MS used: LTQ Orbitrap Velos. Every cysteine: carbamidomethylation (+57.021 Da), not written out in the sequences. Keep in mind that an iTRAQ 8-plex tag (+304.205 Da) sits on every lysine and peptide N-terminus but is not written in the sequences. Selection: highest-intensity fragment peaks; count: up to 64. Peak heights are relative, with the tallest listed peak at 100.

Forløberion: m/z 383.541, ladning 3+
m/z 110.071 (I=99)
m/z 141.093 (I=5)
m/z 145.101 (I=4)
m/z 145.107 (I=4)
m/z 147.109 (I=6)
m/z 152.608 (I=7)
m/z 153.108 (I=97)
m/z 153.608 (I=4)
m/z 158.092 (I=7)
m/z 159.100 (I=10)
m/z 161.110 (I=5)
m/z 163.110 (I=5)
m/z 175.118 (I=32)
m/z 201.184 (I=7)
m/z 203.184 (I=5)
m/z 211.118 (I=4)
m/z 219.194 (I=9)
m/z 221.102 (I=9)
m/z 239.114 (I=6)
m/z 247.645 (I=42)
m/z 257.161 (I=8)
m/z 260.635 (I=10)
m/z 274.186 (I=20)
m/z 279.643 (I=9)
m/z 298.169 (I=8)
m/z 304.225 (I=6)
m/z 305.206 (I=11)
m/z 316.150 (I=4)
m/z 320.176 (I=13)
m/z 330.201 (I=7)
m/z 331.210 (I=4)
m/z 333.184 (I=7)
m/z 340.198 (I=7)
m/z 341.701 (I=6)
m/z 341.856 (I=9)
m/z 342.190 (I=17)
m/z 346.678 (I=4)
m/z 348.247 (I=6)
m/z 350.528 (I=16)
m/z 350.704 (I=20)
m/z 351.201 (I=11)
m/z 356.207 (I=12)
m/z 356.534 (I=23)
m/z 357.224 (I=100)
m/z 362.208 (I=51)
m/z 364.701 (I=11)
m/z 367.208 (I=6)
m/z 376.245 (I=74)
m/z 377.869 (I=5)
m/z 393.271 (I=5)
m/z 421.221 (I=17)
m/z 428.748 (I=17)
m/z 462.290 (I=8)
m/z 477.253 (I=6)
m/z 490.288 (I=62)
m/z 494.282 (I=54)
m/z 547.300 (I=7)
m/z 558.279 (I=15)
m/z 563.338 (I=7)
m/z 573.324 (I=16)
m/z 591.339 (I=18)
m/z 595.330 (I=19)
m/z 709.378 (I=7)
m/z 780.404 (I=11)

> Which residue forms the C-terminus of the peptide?
Arginine, i.e. R.

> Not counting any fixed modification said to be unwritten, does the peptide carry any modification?
Yes; oxidation on M5.

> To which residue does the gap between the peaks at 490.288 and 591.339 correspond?
The gap equals 101.051 and corresponds to threonine (T), which has a residue mass of 101.048.

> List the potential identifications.
1) ANTHM[+15.9949]VR: confident

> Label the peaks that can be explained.
* 175.118 = y(1)
* 274.186 = y(2)
* 421.221 = y(3)
* 558.279 = y(4)
* 279.643 = y(4)^2
* 376.245 = b(1)
* 490.288 = b(2)
* 591.339 = b(3)
* 364.701 = b(4)^2
* 158.092 = y(1)-17
* 257.161 = y(2)-17
* 357.224 = y(3)-64
* 494.282 = y(4)-64
* 247.645 = y(4)-64^2
* 595.330 = y(5)-64
* 709.378 = y(6)-64
* 573.324 = b(3)-18
* 563.338 = a(3)
* 362.208 = precursor-64^3
* 377.869 = precursor-17^3
* 110.071 = immonium H
* 305.206 = tag ion

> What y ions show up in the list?
y1, y2, y3 and y4.

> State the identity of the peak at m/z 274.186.
m/z 274.186, ion y(2), the last 2 residues (VR), charge 1+.

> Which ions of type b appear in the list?
b1, b2, b3 and b4.